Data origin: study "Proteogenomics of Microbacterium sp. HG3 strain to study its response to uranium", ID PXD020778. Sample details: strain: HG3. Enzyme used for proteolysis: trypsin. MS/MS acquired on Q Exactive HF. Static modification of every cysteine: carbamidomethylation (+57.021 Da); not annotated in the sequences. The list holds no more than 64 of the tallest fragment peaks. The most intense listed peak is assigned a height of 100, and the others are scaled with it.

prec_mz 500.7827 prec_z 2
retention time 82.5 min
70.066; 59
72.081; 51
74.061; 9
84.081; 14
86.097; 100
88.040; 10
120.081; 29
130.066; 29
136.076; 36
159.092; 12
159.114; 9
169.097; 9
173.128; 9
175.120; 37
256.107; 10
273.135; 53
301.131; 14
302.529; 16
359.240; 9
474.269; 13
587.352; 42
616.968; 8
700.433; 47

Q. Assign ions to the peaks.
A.
86.097  imm L/I
88.040  imm D
159.092  imm W
175.120  y1
273.135  a2
301.131  b2
359.240  y3
474.269  y4
587.352  y5
700.433  y6

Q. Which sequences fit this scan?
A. NWLIDIAR, probability 99%

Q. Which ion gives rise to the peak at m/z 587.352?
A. Ion: y5. m/z: 587.352. Corresponds to the last 5 residues (IDIAR), charge 1+.

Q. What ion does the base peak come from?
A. The ion imm L/I accounts for m/z 86.097: the immonium ion of leucine or isoleucine.

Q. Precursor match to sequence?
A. The calculated m/z comes out at 500.7824, for an error of +0.7 ppm.